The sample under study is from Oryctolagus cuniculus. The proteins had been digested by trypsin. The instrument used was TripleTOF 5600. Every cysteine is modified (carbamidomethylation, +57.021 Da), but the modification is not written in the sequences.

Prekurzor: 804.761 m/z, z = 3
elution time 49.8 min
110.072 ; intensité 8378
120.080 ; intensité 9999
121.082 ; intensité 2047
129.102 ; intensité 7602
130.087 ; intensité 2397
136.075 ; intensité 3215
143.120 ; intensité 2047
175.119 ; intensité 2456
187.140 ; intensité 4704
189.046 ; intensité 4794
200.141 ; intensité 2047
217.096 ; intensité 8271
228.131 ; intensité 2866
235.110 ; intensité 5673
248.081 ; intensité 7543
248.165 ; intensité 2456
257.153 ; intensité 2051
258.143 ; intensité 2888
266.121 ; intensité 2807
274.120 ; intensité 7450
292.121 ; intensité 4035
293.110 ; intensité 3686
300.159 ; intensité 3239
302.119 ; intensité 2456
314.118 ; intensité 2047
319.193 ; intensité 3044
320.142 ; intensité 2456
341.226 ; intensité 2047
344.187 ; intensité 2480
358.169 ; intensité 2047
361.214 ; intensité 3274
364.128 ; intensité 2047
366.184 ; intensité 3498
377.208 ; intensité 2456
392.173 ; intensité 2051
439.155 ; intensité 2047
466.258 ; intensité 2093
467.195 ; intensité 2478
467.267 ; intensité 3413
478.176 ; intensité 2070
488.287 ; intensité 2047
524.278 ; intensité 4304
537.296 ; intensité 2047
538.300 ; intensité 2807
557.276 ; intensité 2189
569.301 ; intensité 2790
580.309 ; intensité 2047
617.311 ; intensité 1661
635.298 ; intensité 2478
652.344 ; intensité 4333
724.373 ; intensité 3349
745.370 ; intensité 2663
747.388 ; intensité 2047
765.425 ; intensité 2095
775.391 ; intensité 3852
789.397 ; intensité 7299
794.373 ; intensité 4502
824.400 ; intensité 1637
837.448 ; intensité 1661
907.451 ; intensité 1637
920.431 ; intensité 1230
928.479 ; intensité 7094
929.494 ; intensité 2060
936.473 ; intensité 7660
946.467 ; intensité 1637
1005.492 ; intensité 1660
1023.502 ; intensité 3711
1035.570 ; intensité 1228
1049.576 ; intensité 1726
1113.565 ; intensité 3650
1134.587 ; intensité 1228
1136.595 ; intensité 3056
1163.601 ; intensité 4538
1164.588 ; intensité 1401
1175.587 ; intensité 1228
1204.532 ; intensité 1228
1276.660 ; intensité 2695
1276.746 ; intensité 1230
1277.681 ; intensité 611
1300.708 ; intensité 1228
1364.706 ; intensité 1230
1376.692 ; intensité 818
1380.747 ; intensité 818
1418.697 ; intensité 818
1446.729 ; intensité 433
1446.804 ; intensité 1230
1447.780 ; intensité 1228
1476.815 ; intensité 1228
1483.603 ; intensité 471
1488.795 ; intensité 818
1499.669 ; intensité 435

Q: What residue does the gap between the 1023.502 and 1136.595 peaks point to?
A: The match is leucine or isoleucine (L/I): gap 113.093, residue mass 113.084.

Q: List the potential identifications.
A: TKLEDHLEGIINIFHQYSVR
Confidence: 0.98

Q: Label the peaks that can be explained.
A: [(110.07, "imm(H)"), (120.08, "imm(F)"), (121.08, "imm(F) isotope"), (136.08, "imm(Y)"), (175.12, "y1"), (228.13, "b4-NH3++"), (344.19, "y3-NH3"), (361.21, "y3"), (488.29, "int INIF"), (524.28, "y4"), (569.30, "b5-H2O"), (652.34, "y5"), (724.37, "b6"), (789.40, "y6"), (837.45, "b7"), (936.47, "y7"), (1005.49, "b9-H2O"), (1023.50, "b9"), (1136.60, "b10"), (1163.60, "y9"), (1276.66, "y10"), (1446.80, "y12"), (1476.82, "b13")]

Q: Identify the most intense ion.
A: m/z 120.080 represents imm(F), namely the immonium ion of phenylalanine.

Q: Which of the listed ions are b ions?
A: b6, b7, b9, b10 and b13.

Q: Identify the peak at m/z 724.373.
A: For m/z 724.373, the assignment is b6: the first 6 residues (TKLEDH), charge 1+.